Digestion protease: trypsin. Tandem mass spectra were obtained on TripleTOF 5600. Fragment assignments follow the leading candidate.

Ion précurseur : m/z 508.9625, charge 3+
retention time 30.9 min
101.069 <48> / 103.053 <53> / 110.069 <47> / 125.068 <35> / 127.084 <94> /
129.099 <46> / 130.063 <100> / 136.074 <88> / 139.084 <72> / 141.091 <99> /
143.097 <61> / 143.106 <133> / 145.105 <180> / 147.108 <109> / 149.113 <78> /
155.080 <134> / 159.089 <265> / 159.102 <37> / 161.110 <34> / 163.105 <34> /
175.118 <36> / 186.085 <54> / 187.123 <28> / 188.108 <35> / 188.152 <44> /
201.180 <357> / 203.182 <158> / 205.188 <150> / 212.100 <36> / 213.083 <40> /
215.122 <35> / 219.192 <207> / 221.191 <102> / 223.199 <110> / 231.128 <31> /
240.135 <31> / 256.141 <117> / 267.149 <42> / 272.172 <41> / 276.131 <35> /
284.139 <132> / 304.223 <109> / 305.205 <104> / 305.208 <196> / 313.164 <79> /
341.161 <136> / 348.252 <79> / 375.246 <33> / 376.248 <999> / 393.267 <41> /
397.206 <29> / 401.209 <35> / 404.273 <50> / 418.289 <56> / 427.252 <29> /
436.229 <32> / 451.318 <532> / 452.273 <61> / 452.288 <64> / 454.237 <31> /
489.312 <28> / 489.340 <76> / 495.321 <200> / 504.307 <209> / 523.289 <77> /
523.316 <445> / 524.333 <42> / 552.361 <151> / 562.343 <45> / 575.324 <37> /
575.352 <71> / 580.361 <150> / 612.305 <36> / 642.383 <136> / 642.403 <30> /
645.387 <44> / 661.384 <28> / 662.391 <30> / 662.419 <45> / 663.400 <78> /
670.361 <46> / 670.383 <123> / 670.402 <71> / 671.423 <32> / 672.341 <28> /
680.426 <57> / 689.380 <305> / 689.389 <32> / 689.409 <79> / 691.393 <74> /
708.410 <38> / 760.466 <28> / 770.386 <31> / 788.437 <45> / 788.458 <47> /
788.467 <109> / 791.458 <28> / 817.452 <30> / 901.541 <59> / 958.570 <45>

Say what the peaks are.
| m/z | ion |
|---|---|
| 451.318 | y1 |
| 580.361 | y2 |
| 708.410 | y3 |
| 376.248 | b1 |
| 523.316 | b2 |
| 670.383 | b3 |
| 817.452 | b4 |
| 562.343 | y2-H2O |
| 691.393 | y3-NH3 |
| 348.252 | a1 |
| 495.321 | a2 |
| 642.383 | a3 |

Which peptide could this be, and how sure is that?
(+304.21)-AFFFQEK(+304.21)
ID confidence: 99%
Close rivals: -

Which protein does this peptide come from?
Pleckstrin homology domain containing A7 (PLEKHA5, A0ABI7XND1), residues 846 to 852.

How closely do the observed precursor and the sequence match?
The computed m/z is 508.9605; the error is therefore +3.9 ppm.

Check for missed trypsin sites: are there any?
No missed sites.

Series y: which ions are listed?
y1, y2 and y3.